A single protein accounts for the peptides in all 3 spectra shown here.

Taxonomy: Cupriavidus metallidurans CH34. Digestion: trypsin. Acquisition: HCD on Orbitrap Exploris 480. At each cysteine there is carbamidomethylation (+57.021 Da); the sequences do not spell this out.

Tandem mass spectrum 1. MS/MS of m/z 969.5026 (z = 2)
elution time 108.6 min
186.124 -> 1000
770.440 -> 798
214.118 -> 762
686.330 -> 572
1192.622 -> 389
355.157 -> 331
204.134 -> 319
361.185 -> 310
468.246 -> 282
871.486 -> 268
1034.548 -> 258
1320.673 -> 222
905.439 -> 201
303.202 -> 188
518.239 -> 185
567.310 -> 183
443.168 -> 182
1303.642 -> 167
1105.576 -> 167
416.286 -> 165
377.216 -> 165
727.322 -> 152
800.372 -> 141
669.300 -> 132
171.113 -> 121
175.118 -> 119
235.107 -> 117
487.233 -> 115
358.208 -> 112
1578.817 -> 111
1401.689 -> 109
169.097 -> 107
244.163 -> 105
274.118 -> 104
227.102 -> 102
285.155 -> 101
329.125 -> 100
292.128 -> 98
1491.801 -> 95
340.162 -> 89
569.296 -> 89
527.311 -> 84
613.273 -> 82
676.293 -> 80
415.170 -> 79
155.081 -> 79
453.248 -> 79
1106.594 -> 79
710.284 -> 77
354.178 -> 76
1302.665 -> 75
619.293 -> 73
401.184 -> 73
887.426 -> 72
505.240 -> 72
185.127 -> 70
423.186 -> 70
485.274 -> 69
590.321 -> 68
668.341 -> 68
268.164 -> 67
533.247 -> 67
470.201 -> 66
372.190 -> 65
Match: NVFSGIQSAYTPEQLVGK
Estimated confidence: confident
Other contenders: none in contention
Annotation: 204.134 -> y(2), 303.202 -> y(3), 416.286 -> y(4), 770.440 -> y(7), 871.486 -> y(8), 1034.548 -> y(9), 1105.576 -> y(10), 1192.622 -> y(11), 1320.673 -> y(12), 214.118 -> b(2), 361.185 -> b(3), 505.240 -> b(5), 527.311 -> y(5)-NH3, 1302.665 -> y(12)-H2O, 1303.642 -> y(12)-NH3, 487.233 -> b(5)-H2O, 887.426 -> b(9)-NH3, 186.124 -> a(2), 171.113 -> int. GI, 227.102 -> int. PE, 235.107 -> int. FS, 274.118 -> int. FSG-H2O, 292.128 -> int. FSG, 355.157 -> int. PEQ, 423.186 -> int. SAYT, 468.246 -> int. PEQL, 567.310 -> int. PEQLV

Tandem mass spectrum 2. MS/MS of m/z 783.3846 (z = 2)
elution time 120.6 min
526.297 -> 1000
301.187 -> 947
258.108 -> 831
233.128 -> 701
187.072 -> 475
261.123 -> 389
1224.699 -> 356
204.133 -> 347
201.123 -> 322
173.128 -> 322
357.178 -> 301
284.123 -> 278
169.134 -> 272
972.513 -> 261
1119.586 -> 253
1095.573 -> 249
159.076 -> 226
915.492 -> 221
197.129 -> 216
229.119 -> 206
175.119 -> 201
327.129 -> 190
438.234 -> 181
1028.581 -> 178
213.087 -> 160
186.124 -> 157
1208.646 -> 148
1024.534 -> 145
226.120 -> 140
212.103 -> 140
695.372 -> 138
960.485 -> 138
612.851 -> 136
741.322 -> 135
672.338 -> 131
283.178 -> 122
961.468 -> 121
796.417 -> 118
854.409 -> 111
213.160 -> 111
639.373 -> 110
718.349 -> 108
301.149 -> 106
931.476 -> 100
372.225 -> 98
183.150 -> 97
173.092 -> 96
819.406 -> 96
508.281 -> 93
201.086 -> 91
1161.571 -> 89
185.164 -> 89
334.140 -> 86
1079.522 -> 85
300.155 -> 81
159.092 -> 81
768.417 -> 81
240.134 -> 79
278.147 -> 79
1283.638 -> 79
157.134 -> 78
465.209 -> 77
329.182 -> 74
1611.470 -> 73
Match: DAPYFGFEIPGAPGK
Estimated confidence: confident
Other contenders: none in contention
Annotation: 204.133 -> y(2), 301.187 -> y(3), 372.225 -> y(4), 526.297 -> y(6), 639.373 -> y(7), 768.417 -> y(8), 915.492 -> y(9), 972.513 -> y(10), 1119.586 -> y(11), 187.072 -> b(2), 284.123 -> b(3), 186.124 -> y(2)-H2O, 283.178 -> y(3)-H2O, 159.076 -> a(2), 226.120 -> int. PGA, 334.140 -> int. GFE, 465.209 -> int. PYFG, 741.322 -> int. PYFGFE

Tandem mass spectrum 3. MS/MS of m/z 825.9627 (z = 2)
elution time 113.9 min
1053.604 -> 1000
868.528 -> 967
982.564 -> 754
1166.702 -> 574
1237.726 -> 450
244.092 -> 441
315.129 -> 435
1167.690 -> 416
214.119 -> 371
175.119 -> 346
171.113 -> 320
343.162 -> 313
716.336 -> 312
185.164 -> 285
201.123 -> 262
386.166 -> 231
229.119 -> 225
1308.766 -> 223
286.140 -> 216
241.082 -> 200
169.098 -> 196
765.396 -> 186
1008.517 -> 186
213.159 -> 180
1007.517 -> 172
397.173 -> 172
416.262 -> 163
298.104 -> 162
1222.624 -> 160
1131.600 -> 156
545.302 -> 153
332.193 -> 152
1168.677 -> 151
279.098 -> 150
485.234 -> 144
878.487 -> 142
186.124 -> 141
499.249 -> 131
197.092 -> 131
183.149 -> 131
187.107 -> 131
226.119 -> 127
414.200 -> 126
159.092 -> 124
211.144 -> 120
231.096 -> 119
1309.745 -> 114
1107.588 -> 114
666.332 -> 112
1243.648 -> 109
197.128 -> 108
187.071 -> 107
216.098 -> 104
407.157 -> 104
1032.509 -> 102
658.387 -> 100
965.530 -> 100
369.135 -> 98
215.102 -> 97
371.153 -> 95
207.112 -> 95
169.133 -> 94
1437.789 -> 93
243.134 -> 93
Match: VNEAALANPLLEQLR
Estimated confidence: confident
Other contenders: none in contention
Annotation: 175.119 -> y(1), 416.262 -> y(3), 545.302 -> y(4), 658.387 -> y(5), 868.528 -> y(7), 982.564 -> y(8), 1053.604 -> y(9), 1166.702 -> y(10), 1237.726 -> y(11), 1308.766 -> y(12), 1437.789 -> y(13), 214.119 -> b(2), 343.162 -> b(3), 414.200 -> b(4), 485.234 -> b(5), 965.530 -> y(8)-NH3, 197.092 -> b(2)-NH3, 397.173 -> b(4)-NH3, 765.396 -> b(8)-H2O, 186.124 -> a(2), 183.149 -> int. PL-CO, 211.144 -> int. PL, 216.098 -> int. NE-CO, 243.134 -> int. LE, 244.092 -> int. NE, 315.129 -> int. NEA, 386.166 -> int. NEAA

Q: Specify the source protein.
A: Methionine--tRNA ligase (metG, Q1LJN4).

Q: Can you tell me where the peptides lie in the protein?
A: DAPYFGFEIPGAPGK (239-253), VNEAALANPLLEQLR (412-426), NVFSGIQSAYTPEQLVGK (621-638).

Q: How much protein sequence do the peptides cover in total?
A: Out of 690 residues, 48; that is 7%.